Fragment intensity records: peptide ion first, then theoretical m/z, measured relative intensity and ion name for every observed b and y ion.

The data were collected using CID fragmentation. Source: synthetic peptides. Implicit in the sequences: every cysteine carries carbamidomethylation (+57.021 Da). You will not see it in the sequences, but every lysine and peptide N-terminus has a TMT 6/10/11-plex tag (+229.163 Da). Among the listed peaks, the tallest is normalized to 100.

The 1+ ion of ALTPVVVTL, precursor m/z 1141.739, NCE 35
414.291	10	b2
515.339	42	b3
627.408	5	y6
711.460	34	b5
728.455	2	y7
810.529	76	b6
909.597	100	b7
1010.645	53	b8

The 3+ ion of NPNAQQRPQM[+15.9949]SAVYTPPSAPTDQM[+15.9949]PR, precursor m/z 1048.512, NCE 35
344.213	12	b1
547.266	38	y4
606.788	38	y11^2
834.428	12	b13^2
860.393	12	y7
915.960	50	b14^2
966.483	62	b15^2
1142.571	12	b19^2
1212.568	75	y11
1299.134	100	b22^2
1313.615	12	y12
1400.661	38	y25^2
1476.679	12	y13
1931.959	12	b15

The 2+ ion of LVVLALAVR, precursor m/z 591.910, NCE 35
175.119	12	y1
229.658	6	y4^2
274.187	4	y2
343.254	58	b1
345.224	6	y3
420.787	3	y8^2
442.323	53	b2
458.309	12	y4
529.346	45	y5
541.391	53	b3
642.430	41	y6
654.475	46	b4
725.512	84	b5
741.498	66	y7
838.596	39	b6
840.567	100	y8
909.633	56	b7
1008.702	19	b8

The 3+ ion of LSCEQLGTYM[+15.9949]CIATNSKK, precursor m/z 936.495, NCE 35
847.418	50	b5
924.492	50	y12^2
960.502	100	b6
1035.656	50	y5
1106.693	50	y6
1233.116	50	y17^2

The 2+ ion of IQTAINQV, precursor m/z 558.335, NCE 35
246.145	7	y2
343.254	26	b1
360.188	37	y3
471.313	38	b2
473.272	10	y4
544.309	44	y5
572.361	4	b3
643.398	25	b4
645.357	9	y6
756.482	100	b5
773.415	6	y7
870.525	22	b6
998.583	1	b7

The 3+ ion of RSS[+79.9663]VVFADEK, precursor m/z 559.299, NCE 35
193.639	2	b1^2
237.155	2	b2^2
346.195	5	y4^2
370.189	26	b4^2
376.276	27	y1
386.271	3	b1
419.723	100	b5^2
469.263	3	y6^2
473.303	10	b2
493.257	92	b6^2
505.318	42	y2
518.797	2	y7^2
528.776	72	b7^2
586.289	35	b8^2
602.297	17	y8^2
620.345	52	y3
640.302	1	b3
645.813	2	y9^2
650.810	15	b9^2
691.382	62	y4
739.370	2	b4
838.439	96	b5
937.519	21	y6
985.507	2	b6
1036.588	5	y7